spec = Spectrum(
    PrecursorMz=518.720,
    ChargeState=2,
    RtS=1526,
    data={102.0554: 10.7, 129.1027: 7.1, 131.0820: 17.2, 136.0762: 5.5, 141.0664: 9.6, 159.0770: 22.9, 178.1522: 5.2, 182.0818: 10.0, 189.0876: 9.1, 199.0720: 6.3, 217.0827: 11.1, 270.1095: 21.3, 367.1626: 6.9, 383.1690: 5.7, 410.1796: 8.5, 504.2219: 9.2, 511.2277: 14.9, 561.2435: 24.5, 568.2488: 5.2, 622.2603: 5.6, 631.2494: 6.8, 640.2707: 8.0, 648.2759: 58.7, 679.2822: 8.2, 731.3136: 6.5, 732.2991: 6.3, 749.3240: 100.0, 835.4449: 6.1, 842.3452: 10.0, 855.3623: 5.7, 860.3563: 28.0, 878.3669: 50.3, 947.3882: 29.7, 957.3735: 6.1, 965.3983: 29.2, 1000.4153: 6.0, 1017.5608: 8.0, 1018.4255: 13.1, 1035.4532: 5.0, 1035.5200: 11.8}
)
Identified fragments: 182.0818 -> y1 +Y, 367.1626 -> y3 +QG, 504.2219 -> y4 +H, 561.2435 -> y5 +G, 648.2759 -> y6 +S, 749.3240 -> y7 +T, 878.3669 -> y8 +E, 965.3983 -> y9 +S, 159.0770 -> b2 +AS, 855.3623 -> b9, 631.2494 -> y6-NH3, 731.3136 -> y7-H2O, 732.2991 -> y7-NH3, 860.3563 -> y8-H2O, 947.3882 -> y9-H2O, 141.0664 -> b2-H2O, 270.1095 -> b3-H2O, 131.0820 -> a2, 189.0876 -> TS internal, 199.0720 -> SE-H2O internal, 217.0827 -> SE internal, 383.1690 -> TSGH internal, 410.1796 -> SGHQ internal, 102.0554 -> imm. E, 136.0762 -> imm. Y
Rank 1: ASETSGHQGY - 0.99
Modifications: none | Calculated monoisotopic mass: 1035.4258 Da | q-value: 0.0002 | Species: Homo sapiens | Observed mass: 1035.425 Da

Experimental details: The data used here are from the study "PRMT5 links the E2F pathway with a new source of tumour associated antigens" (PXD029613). Source species: Homo sapiens. Sample details: strain: HCT116; material: colon cancer cells. These peptides were analyzed without prior protease digestion. Measured on Orbitrap Fusion Lumos.